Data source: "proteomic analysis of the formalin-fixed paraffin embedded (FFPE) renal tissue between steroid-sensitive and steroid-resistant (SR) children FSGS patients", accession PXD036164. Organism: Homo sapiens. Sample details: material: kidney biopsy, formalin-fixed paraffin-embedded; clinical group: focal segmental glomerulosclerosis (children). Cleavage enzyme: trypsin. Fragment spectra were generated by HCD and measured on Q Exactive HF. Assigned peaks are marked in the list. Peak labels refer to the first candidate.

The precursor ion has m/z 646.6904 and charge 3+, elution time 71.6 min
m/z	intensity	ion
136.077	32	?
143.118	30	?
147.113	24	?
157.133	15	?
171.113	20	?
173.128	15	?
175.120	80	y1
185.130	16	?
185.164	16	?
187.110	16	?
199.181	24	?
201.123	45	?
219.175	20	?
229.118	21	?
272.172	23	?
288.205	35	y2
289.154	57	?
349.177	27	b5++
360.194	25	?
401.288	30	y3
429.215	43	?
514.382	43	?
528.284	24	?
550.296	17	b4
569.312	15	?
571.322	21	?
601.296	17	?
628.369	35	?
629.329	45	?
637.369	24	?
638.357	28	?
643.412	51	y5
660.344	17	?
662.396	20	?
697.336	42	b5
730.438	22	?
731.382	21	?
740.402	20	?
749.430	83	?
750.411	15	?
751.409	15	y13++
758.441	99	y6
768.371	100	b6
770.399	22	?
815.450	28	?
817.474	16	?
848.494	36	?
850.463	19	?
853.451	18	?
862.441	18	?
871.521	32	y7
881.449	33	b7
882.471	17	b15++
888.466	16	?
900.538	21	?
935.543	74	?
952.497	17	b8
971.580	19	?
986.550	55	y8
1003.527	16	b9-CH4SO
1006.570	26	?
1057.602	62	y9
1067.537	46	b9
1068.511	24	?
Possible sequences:
* EH[+57.0215]LLM[+15.9949]ALADLDELLIR (prob. 50%)
* E[+57.0215]HLLM[+15.9949]ALADLDELLIR (prob. 10%)
* [+57.0215]-EHLLM[+15.9949]ALADLDELLIR (prob. 10%)
The fragments leave the site open.